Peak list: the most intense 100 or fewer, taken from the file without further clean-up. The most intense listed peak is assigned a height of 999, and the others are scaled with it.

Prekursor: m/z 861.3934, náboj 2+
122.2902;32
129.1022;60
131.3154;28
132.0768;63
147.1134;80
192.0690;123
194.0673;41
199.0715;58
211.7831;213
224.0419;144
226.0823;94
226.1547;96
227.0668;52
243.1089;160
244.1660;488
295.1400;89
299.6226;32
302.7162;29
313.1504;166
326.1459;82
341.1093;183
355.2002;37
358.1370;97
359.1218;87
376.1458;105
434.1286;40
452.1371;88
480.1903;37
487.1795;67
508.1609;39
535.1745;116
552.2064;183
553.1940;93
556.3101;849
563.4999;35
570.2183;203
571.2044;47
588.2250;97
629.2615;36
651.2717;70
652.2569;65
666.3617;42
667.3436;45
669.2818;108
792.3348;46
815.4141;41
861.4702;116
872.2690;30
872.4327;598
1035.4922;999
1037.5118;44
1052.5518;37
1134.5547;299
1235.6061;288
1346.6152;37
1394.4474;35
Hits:
1) EDNQTVYGMQPSQPK 0.99
Theoretical neutral mass: 1720.7726 Da
Precursor error: -0.2 ppm
Explained intensity: 71%
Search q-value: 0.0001
Observed mass: 1720.772 Da
Order not shown by the fragments: E1-N3, M9-Q10, P11-Q13
Identified fragments: y1 147.1134, y2 244.1660, y5 556.3101, y7 815.4141, y8 872.4327, y9 1035.4922, y10 1134.5547, y11 1235.6061, b3 359.1218, b4 487.1795, b5 588.2250, y1-H2O 129.1022, y2-H2O 226.1547, y3-NH3 355.2002, y6-H2O 666.3617, y6-NH3 667.3436, b2-H2O 227.0668, b3-H2O 341.1093, b5-H2O 570.2183, b5-NH3 571.2044, b6-H2O 669.2818, internal NQ 243.1089, internal QPS-H2O 295.1400, internal QPS 313.1504, internal DNQ 358.1370, internal YGMQ 480.1903

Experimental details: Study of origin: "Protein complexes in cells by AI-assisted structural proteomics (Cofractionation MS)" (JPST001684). Sampled organism(s): Bacillus subtilis subsp. subtilis str. 168. Conditions of this sample: strain: 168. Protease: trypsin. The instrument in this experiment was Q Exactive.